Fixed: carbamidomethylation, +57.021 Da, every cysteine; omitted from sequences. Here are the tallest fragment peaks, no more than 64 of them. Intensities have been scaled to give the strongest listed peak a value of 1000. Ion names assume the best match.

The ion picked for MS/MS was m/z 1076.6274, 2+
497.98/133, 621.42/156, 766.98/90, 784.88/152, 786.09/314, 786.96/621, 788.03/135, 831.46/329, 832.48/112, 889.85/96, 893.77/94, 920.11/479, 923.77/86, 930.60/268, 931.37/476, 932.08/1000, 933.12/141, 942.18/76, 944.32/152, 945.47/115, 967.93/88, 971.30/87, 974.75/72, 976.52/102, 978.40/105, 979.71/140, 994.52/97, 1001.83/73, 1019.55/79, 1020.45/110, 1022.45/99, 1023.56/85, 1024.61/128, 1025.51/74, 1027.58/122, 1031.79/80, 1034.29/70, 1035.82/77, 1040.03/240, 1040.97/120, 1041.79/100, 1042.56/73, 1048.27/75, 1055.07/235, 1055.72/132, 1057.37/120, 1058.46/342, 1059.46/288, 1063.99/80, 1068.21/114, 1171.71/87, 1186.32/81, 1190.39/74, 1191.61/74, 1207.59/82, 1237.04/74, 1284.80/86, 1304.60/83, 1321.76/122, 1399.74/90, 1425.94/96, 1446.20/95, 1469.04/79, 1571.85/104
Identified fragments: y_5 (621.42), y_7 (831.46), y_8 (944.32), y_9 (1058.46), y_10 (1171.71), y_11 (1284.80), y_12 (1399.74), y_14 (1571.85), y_17(2+) (920.11), y_18(2+) (976.52), b_13 (1321.76), b_12-NH3 (1191.61), b_13-NH3 (1304.60), y_7 iso1 (832.48), y_8 iso1 (945.47), y_9 iso1 (1059.46)
Possible identities:
1) SLLPVAGDDLLNLPLPHVIR (99%)
Mass error: -0.6 ppm
Share of listed intensity explained: 28%
Bonds covered: 10 of 19
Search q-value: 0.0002
Observed mass: 2151.240 Da
Order not shown by the fragments: S1-L2, P4-A6, G7-D8, P14-L15, P16-R20

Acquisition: Proteins were digested with trypsin. Fragment ions were generated by CID. Fragments were measured at unit resolution, so match them within 0.5 m/z.